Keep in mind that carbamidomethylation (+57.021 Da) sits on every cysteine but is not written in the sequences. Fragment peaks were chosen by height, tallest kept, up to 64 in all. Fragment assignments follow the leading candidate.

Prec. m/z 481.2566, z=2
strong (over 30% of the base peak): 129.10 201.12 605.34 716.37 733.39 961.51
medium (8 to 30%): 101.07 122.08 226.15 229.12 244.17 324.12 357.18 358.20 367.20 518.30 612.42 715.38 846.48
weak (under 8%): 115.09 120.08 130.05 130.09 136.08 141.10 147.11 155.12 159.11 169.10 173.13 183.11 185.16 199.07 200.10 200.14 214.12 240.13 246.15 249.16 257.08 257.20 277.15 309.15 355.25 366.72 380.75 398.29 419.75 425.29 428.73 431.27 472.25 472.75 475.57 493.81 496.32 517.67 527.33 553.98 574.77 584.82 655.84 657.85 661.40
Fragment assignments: 147.11 is y1 | 431.27 is y4 | 518.30 is y5 | 605.34 is y6 | 733.39 is y7 | 367.20 is y7++ | 846.48 is y8 | 229.12 is b2 | 357.18 is b3 | 129.10 is y1-H2O | 130.09 is y1-NH3 | 200.14 is y2-H2O | 715.38 is y7-H2O | 716.37 is y7-NH3 | 358.20 is y7-H2O++ | 201.12 is a2 | 472.25 is p-H2O++ | 961.51 is p | 101.07 is imm(Q)
Top candidate: DIQSSGRAK
Confidence in the match: 99%
Elemental formula: C38H68N14O15
Bonds covered: 6 of 8
Measured neutral mass: 960.499 Da

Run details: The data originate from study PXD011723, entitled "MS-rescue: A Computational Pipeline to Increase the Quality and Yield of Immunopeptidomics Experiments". The biological source of the sample is Homo sapiens. No protease step here; the peptides were measured undigested. Recorded on Orbitrap Fusion Lumos.